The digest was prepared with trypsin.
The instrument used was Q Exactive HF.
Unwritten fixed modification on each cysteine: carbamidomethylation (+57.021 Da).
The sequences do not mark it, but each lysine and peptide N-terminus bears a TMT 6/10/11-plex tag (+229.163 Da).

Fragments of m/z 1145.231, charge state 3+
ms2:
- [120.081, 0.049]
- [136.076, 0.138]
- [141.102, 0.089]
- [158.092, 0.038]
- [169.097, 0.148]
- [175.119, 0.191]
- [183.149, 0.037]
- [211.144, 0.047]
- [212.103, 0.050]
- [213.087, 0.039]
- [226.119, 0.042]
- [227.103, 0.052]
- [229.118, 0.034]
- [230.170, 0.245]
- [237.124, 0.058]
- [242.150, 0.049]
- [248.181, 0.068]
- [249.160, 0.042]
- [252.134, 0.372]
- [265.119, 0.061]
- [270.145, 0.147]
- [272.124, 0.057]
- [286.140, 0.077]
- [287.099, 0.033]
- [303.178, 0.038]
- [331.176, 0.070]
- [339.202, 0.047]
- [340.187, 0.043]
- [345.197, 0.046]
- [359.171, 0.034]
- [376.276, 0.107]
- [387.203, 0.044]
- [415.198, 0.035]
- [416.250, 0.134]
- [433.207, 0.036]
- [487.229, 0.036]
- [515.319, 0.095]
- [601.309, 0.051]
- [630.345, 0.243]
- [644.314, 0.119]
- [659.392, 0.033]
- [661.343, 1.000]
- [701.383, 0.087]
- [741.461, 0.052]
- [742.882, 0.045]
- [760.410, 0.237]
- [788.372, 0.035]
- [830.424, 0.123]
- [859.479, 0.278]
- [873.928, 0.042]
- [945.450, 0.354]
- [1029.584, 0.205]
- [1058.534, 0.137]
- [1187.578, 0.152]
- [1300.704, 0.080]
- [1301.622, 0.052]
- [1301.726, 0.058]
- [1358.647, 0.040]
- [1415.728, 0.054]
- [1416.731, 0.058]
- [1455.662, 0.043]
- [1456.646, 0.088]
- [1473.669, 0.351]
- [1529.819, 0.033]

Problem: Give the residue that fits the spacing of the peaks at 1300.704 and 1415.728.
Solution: A residue mass of 115.027, that of aspartate (D), matches the observed gap of 115.024.

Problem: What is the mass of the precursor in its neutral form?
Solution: The calculation (m/z − 1.00728) × 3 returns 3432.671 Da.

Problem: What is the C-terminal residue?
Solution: Arginine (R)

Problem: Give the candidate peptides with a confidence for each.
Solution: WVDAEDLENGDPATYLDGVDGIVVPGGFGAR
Conf.: 99%
Other possibilities: none

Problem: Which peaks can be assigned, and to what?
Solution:
120.081  F immonium
136.076  Y immonium
141.102  internal PA-CO
158.092  y_1-NH3
169.097  internal PA
175.119  y_1
212.103  internal PGG
213.087  internal DP
229.118  internal DL
230.170  whole tag
237.124  internal TY-CO
252.134  internal PAT-H2O
265.119  internal TY
270.145  internal PAT
272.124  internal DGV
286.140  internal VDA
287.099  internal NGD
303.178  y_3
331.176  y_7++
359.171  internal PGGF
416.250  b_1
433.207  internal PATY
487.229  internal PGGFGA
515.319  b_2
630.345  b_3
644.314  y_7-NH3
661.343  y_7
701.383  b_4
760.410  y_8
830.424  b_5
859.479  y_9
945.450  b_6
1029.584  y_11
1058.534  b_7
1187.578  b_8
1300.704  y_14
1301.622  b_9
1358.647  b_10
1415.728  y_15
1416.731  y_15 isotope
1455.662  b_11-H2O
1456.646  b_11-NH3
1473.669  b_11

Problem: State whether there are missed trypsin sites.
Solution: No, none.

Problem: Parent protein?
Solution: CTP synthase (pyrG, Q54775), residues 328 to 358; number of other genes with the same peptide: 1.